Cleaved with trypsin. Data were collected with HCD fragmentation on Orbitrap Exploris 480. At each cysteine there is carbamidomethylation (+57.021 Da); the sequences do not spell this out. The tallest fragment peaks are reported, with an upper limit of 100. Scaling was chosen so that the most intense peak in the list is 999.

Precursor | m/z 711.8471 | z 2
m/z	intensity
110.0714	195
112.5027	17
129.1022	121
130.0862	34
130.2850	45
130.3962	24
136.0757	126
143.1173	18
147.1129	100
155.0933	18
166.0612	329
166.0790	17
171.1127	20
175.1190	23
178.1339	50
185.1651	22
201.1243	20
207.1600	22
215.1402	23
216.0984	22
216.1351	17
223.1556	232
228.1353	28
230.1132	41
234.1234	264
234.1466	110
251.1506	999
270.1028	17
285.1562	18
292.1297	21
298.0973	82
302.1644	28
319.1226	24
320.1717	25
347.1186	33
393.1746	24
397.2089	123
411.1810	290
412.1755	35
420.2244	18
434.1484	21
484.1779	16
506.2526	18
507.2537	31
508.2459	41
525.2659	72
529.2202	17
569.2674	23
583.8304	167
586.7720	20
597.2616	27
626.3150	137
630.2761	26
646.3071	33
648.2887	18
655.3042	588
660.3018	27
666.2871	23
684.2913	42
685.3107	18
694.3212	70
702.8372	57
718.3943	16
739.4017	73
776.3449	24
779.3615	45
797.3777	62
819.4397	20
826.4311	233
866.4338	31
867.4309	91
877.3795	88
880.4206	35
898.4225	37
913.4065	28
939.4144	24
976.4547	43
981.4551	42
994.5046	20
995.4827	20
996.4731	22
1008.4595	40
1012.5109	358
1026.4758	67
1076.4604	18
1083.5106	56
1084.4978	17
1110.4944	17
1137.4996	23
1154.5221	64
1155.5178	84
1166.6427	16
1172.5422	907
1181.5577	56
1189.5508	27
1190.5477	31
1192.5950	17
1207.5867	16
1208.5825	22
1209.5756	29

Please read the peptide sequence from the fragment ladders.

The 2+ precursor ion, m/z 711.8471, has neutral mass 1421.680 Da.

y series, reading in from the C-terminus, initial value water plus a proton (19.018):
y1 147.1129: +128.0951 = K
y2 234.1466: +87.0337 = S
y3 397.2089: +163.0623 = Y
y4 525.2659: +128.0570 = Q
y5 626.3150: +101.0491 = T
y6 739.4017: +113.0867 = L/I
y7 826.4311: +87.0294 = S
y8 1012.5109: +186.0798 = W
y9 1172.5422: +160.0313 = C(+57.02)
Gap from the last y ion to MH+: 250.14 = possibly H + L/I

The b series is read from the N-terminus and starts from a proton (1.007):
b2 251.1506: +250.1433 = possibly H + L/I
b3 411.1810: +160.0304 = C(+57.02)
b4 597.2616: +186.0806 = W
b5 684.2913: +87.0297 = S
b6 797.3777: +113.0864 = L/I
b7 898.4225: +101.0448 = T
b8 1026.4758: +128.0533 = Q
b9 1189.5508: +163.0750 = Y
The whole peptide (MH+ - H2O) lies 215.13 above the last b ion, matching possibly K + S

Putting the steps together: [250.1433]CWSLTQYSK. This is not a full sequence. Leu and Ile weigh the same, so both are written L.

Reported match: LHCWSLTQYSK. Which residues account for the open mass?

LH weighs 250.143, for the gap of 250.1433.
Whole peptide: calculated 1421.676 Da, measured 1421.680.

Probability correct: 99%
Interpreted peaks: 147.1129 (y1), 234.1466 (y2), 397.2089 (y3), 525.2659 (y4), 626.3150 (y5), 739.4017 (y6), 826.4311 (y7), 1012.5109 (y8), 1172.5422 (y9), 586.7720 (y9^2+), 655.3042 (y10^2+), 251.1506 (b2), 411.1810 (b3), 597.2616 (b4), 684.2913 (b5), 797.3777 (b6), 898.4225 (b7), 1026.4758 (b8), 1189.5508 (b9), 129.1022 (y1-H2O), 130.0862 (y1-NH3), 216.1351 (y2-H2O), 507.2537 (y4-H2O), 508.2459 (y4-NH3), 994.5046 (y8-H2O), 995.4827 (y8-NH3), 1154.5221 (y9-H2O), 1155.5178 (y9-NH3), 393.1746 (b3-H2O), 666.2871 (b5-H2O), 779.3615 (b6-H2O), 880.4206 (b7-H2O), 630.2761 (b10-NH3^2+), 223.1556 (a2), 569.2674 (a4), 702.8372 (parent-H2O^2+), 201.1243 (internal SL), 215.1402 (internal LT), 230.1132 (internal TQ), 270.1028 (internal HC-CO), 292.1297 (internal QY), 298.0973 (internal HC), 319.1226 (internal CW-CO), 347.1186 (internal CW), 434.1484 (internal CWS), 484.1779 (internal HCW), 110.0714 (imm. H), 136.0757 (imm. Y), 1190.5477 (b9 M+1)